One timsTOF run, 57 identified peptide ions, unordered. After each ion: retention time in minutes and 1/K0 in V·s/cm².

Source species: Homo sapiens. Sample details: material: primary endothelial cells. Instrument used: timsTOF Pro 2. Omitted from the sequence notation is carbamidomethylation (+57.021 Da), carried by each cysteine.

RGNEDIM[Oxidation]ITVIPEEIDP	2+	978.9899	50.4	1.150
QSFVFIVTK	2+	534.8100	41.3	0.854
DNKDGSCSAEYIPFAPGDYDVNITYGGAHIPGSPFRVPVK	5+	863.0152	54.5	1.067
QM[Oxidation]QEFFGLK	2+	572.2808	31.7	0.932
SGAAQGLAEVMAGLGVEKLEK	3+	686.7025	55.3	0.995
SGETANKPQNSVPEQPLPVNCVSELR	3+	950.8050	33.6	0.995
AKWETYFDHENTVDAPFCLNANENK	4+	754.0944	43.0	1.006
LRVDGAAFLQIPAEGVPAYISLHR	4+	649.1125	55.9	0.964
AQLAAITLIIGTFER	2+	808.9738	63.0	1.084
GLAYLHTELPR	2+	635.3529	28.7	0.981
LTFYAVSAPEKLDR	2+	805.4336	34.2	1.126
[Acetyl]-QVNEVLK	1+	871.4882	19.7	1.188
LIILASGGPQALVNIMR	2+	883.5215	60.1	1.119
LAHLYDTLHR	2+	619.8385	16.8	0.962
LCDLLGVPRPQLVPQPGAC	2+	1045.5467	51.4	1.215
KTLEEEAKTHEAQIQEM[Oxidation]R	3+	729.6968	13.6	0.918
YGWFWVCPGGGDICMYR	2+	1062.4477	59.1	1.192
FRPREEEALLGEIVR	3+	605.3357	37.5	0.848
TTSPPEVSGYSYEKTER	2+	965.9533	15.7	1.153
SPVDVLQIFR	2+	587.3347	55.8	0.891
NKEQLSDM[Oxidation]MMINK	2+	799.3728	18.1	1.048
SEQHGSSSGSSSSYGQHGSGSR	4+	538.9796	5.0	0.828
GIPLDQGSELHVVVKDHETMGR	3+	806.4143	28.7	0.991
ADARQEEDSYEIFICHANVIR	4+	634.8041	40.7	0.891
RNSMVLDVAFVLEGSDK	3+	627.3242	54.2	0.930
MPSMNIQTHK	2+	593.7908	15.3	0.902
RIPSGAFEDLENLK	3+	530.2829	36.9	0.860
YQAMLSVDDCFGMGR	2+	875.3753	43.2	1.113
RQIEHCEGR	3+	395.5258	2.7	0.741
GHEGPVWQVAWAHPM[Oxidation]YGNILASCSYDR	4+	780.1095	49.1	1.010
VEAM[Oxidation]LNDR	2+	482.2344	8.9	0.819
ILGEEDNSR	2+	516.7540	9.8	0.854
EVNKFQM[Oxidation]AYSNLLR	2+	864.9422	34.0	1.093
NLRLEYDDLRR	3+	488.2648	21.2	0.776
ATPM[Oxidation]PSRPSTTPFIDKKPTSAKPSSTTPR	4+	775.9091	14.2	1.017
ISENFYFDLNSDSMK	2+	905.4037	46.3	1.140
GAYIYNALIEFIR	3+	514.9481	61.8	0.833
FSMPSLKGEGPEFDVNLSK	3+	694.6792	47.2	0.858
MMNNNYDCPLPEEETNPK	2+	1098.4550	23.6	1.182
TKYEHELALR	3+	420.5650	12.1	0.798
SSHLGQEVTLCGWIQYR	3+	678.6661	43.3	0.880
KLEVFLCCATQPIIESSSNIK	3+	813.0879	48.5	0.962
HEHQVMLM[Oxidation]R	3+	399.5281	7.9	0.754
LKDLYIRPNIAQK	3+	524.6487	21.9	0.834
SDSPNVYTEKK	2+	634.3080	7.6	0.945
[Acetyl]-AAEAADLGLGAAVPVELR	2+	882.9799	58.2	1.221
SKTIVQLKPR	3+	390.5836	11.2	0.737
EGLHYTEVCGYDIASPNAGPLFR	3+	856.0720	47.1	0.956
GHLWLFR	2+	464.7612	36.1	0.821
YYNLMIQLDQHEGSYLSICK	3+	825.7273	51.6	1.058
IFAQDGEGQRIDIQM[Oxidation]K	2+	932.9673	21.0	1.177
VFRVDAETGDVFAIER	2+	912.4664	41.4	1.160
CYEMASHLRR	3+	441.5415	10.1	0.744
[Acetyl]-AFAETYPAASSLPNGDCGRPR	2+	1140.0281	35.5	1.280
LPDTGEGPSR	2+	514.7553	9.3	0.849
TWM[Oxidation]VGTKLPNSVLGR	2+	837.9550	36.5	1.113
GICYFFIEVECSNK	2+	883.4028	53.9	1.122